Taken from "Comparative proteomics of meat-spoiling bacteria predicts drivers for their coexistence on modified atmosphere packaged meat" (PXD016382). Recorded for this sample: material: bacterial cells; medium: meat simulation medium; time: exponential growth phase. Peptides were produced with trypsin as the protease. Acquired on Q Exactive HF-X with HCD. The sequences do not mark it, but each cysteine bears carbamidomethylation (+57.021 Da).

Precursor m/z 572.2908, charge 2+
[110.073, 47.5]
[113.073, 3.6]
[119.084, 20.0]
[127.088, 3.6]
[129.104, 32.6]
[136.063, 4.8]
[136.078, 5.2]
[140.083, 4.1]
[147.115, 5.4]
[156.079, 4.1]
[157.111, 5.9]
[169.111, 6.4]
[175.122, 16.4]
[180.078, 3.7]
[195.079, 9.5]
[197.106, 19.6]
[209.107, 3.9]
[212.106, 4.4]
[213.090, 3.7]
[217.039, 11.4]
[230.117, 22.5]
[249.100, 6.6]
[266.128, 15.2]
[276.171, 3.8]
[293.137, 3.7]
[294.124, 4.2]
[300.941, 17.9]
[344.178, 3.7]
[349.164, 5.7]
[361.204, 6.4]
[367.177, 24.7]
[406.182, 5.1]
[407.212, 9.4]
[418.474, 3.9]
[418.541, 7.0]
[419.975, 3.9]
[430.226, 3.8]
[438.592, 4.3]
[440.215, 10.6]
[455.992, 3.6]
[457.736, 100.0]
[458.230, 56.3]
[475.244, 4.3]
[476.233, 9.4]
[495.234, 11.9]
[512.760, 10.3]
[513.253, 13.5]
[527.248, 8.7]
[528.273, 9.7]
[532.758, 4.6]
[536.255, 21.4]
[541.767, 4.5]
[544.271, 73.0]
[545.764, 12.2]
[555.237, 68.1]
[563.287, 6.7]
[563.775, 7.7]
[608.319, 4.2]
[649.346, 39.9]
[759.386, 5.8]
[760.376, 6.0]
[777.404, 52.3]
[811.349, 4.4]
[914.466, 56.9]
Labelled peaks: y1+ +R at 175.122, y2+ +T at 276.171, y3+ +M at 407.212, y4+ +E at 536.255, y5+ +I at 649.346, y6+ +Q at 777.404, y7+ +H at 914.466, y7++ at 457.736, b2+ +TQ at 230.117, b3+ +H at 367.177, b4+ +Q at 495.234, b5+ +I at 608.319, y1-H2O+ at 157.111, y6-H2O+ at 759.386, y6-NH3+ at 760.376, y8-H2O++ at 512.760, y8-NH3++ at 513.253, b2-H2O+ at 212.106, b2-NH3+ at 213.090, b3-H2O+ at 349.164, b8-H2O++ at 476.233, precursor-H2O++ at 563.287, precursor-NH3++ at 563.775, internal QH at 266.128, Imm-H at 110.073
Peptide: TQHQIEMTR, probability 99%
Mods: none; Formula: C46H78N16O16S; Calculated mass: 1142.5502 Da; Precursor mass error: +14.7 ppm; Explained intensity: 52%; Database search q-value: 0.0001; From protein: 2-succinyl-5-enolpyruvyl-6-hydroxy-3-cyclohexene-1-carboxylate synthase (menD, A0A1D2LSD9); Neutral mass: 1142.567 Da; Order not shown by the fragments: T1-Q2